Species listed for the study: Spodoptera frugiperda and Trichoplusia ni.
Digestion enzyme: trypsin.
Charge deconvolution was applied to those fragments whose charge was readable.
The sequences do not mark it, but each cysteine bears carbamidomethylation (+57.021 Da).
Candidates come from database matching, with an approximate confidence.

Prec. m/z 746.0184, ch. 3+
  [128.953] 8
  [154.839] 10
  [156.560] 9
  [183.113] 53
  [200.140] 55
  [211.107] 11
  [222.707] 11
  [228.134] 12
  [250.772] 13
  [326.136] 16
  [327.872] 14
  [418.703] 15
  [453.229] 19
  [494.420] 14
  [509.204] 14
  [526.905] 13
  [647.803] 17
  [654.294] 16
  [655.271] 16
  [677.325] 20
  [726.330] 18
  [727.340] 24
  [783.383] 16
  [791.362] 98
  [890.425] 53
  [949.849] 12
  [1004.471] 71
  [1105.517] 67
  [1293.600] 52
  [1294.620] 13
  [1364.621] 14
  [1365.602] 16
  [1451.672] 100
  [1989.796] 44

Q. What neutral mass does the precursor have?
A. 2235.033 Da = 3 × (m/z − 1.00728).

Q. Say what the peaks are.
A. 453.229 y3 +FMR | 677.325 y5 +SH | 791.362 y6 +N | 890.425 y7 +V | 1004.471 y8 +N | 1105.517 y9 +T | 1293.600 y11 +ST | 1364.621 y12 +A | 1451.672 y13 +S | 726.330 y13^2+ | 228.134 b2 +QV | 211.107 b2-NH3 | 326.136 b3-NH3 | 654.294 b6-H2O | 655.271 b6-NH3 | 200.140 a2

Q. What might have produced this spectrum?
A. QVDSNQLSASTTNVNSHFMR, probability 99%

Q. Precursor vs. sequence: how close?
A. Calc. m/z 746.0186, error -0.2 ppm.

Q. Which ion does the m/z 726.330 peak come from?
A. m/z: 726.330 | Ion: y13^2+ | Description: the last 13 residues (SASTTNVNSHFMR), charge 2+

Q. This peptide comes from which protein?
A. Glutamine-dependent NAD(+) synthetase (LOC113508446, A0A7E5X3T0, Trichoplusia ni), residues 705 to 724.

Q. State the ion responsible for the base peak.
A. The peak at m/z 1451.672 is y13: the last 13 residues (SASTTNVNSHFMR), charge 1+.